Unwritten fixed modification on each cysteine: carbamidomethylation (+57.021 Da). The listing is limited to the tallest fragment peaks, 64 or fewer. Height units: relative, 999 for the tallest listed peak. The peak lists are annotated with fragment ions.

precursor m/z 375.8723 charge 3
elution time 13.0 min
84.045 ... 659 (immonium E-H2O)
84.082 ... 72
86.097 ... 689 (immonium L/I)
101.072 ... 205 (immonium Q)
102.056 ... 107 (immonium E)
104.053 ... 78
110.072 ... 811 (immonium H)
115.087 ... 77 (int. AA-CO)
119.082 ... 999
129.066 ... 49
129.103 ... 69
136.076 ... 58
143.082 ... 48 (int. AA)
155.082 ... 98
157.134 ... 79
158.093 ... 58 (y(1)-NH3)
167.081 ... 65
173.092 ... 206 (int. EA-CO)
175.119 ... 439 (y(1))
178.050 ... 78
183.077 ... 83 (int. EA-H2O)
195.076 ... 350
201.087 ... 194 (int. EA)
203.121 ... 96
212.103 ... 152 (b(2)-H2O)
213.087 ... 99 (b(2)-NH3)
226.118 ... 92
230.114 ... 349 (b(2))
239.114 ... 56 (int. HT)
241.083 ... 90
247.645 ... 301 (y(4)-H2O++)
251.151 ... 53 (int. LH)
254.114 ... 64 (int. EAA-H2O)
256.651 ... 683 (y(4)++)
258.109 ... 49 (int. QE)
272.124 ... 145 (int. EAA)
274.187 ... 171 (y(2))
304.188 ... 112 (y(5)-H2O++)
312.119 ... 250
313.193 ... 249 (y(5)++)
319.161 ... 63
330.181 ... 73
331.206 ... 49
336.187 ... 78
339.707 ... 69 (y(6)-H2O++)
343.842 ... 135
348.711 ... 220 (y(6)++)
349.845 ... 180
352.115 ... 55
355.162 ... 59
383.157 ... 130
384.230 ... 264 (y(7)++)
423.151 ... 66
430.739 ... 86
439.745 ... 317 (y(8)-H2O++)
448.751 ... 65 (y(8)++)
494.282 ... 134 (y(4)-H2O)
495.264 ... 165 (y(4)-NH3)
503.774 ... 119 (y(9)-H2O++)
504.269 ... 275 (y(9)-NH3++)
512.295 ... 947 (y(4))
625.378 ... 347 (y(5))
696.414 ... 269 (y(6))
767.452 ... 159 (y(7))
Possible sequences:
1) TQEAALHTVR, confident
Mods: none
Elemental formula: C47H80N16O16
Theoretical neutral mass: 1124.5938 Da
Backbone bonds with an ion: 7 of 9
Source protein: Protein arginine N-methyltransferase domain-containing protein (MXAN_4412, Q1D440)
Position in protein: 76-85
Protein's organism: Myxococcus xanthus
Precursor neutral mass: 1124.595 Da
Order not fixed by the main ion series: T1-Q2, H7-T8

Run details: Material from Myxococcus xanthus DK 1622 was analysed. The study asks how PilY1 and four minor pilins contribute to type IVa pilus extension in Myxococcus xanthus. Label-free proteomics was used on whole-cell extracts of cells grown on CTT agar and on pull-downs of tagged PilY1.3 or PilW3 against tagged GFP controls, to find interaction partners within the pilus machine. The sample: strain: DK1622 derivative. Digestion protease: trypsin. MS/MS acquired on Q Exactive.